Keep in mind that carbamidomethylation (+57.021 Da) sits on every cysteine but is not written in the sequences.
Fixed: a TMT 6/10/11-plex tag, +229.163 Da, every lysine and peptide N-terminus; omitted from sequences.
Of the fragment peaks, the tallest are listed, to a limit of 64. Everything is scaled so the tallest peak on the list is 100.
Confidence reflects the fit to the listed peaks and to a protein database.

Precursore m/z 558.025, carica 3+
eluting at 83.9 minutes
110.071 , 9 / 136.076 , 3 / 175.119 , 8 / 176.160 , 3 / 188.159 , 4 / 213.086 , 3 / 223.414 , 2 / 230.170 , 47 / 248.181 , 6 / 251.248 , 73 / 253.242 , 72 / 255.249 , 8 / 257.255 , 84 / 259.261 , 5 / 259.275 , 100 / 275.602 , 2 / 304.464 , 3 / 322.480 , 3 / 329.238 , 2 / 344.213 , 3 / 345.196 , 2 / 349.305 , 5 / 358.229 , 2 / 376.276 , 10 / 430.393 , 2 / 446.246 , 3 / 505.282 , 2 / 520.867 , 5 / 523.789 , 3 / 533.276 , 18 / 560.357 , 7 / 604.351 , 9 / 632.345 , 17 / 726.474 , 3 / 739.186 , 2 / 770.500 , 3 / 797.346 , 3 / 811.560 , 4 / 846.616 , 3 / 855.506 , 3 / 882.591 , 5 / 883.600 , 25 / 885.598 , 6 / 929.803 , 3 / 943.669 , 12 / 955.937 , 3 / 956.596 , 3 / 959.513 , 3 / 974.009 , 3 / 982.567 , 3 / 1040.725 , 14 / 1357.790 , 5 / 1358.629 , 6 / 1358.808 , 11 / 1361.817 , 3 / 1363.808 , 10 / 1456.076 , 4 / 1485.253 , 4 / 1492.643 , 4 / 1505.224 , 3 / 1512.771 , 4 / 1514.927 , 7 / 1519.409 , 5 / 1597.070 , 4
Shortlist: {"SESVPPLKK": 0.90}
Molecular formula: C68[13C]12H137N14[15N]3O20; Calculated mass: 1671.0539 Da; Matched intensity: 20%; Cleavages seen: 6 of 8; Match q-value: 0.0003; From protein: DNA-repair protein XRCC1 (MGAL_10B029532, A0A8B6CU36); Observed mass: 1671.053 Da; Residues the ladder does not order: S1-E2, L7-K8
Fragment assignments:
110.071 , 9 none / 136.076 , 3 none / 175.119 , 8 none / 176.160 , 3 none / 188.159 , 4 none / 213.086 , 3 none / 223.414 , 2 none / 230.170 , 47 cleaved tag / 248.181 , 6 none / 251.248 , 73 none / 253.242 , 72 none / 255.249 , 8 none / 257.255 , 84 none / 259.261 , 5 none / 259.275 , 100 none / 275.602 , 2 none / 304.464 , 3 none / 322.480 , 3 none / 329.238 , 2 none / 344.213 , 3 none / 345.196 , 2 none / 349.305 , 5 none / 358.229 , 2 none / 376.276 , 10 y1 / 430.393 , 2 none / 446.246 , 3 b2 / 505.282 , 2 a3 / 520.867 , 5 y5^2 / 523.789 , 3 none / 533.276 , 18 b3 / 560.357 , 7 none / 604.351 , 9 a4 / 632.345 , 17 b4 / 726.474 , 3 none / 739.186 , 2 none / 770.500 , 3 none / 797.346 , 3 none / 811.560 , 4 none / 846.616 , 3 y3 / 855.506 , 3 none / 882.591 , 5 none / 883.600 , 25 none / 885.598 , 6 none / 929.803 , 3 none / 943.669 , 12 y4 / 955.937 , 3 none / 956.596 , 3 none / 959.513 , 3 none / 974.009 , 3 none / 982.567 , 3 none / 1040.725 , 14 y5 / 1357.790 , 5 none / 1358.629 , 6 none / 1358.808 , 11 none / 1361.817 , 3 none / 1363.808 , 10 none / 1456.076 , 4 none / 1485.253 , 4 none / 1492.643 , 4 none / 1505.224 , 3 none / 1512.771 , 4 none / 1514.927 , 7 none / 1519.409 , 5 none / 1597.070 , 4 none

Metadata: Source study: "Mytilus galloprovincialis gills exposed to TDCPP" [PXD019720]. The specimen is from Mytilus galloprovincialis. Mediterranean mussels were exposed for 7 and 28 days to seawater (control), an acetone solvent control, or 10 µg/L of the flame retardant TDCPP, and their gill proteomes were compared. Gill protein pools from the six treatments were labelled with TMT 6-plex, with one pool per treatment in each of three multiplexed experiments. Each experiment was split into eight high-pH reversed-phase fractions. Recorded for this sample: run type: fraction series; material: gills; mixed conditions: control, solvent control (acetone) and TDCPP 10 µg/L at 7 and 28 days; extract: high pH reversed-phase peptide fraction; fraction: fraction 6. The enzyme used for digestion was trypsin. Analysis was carried out on LTQ Orbitrap Elite.